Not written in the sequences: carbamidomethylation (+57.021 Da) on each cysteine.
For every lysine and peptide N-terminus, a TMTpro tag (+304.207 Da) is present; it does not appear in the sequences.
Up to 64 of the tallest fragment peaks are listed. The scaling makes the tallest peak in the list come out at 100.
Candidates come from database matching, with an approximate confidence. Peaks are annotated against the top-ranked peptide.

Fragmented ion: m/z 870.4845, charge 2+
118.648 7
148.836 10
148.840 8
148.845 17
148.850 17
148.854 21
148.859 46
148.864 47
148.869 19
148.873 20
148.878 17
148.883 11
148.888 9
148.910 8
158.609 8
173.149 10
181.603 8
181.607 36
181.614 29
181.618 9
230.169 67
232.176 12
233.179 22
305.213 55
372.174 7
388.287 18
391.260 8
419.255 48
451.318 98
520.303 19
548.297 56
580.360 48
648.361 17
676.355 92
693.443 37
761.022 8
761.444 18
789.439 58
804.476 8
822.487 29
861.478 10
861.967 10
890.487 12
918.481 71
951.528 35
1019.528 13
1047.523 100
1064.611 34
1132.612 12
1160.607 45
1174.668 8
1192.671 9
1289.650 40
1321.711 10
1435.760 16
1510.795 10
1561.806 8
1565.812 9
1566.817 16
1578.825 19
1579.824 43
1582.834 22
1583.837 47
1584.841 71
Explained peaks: 1047.52 (b6) | 451.32 (y1) | 676.36 (b3) | 918.48 (b5) | 789.44 (b4) | 548.30 (b2) | 305.21 (intact tag) | 580.36 (y2) | 419.26 (b1) | 1160.61 (b7) | 1289.65 (b8) | 693.44 (y3) | 951.53 (y5) | 1064.61 (y6) | 822.49 (y4) | 520.30 (a2) | 761.44 (a4) | 648.36 (a3) | 1019.53 (a6) | 890.49 (a5) | 1132.61 (a7) | 861.48 (p-18^2) | 1321.71 (y8) | 861.97 (p-17^2) | 1192.67 (y7) | 391.26 (a1) | 804.48 (y4-18) | 1174.67 (y7-18) | 372.17 (int. LEE)
Peptide: NEQLEEIEK (almost certain)
Formula: C63[13C]14H128N14[15N]4O26
Share of listed intensity explained: 57%
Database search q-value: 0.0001
Source protein: Nesprin-2 (SYNE2, Q8WXH0)
Order not shown by the fragments: none

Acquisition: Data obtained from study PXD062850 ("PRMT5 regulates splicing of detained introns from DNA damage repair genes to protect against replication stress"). Taxonomy: Homo sapiens. Recorded for this sample: material: Merkel cell carcinoma cells. Digestion was done with trypsin. Fragmentation by HCD; spectra measured on Orbitrap Eclipse.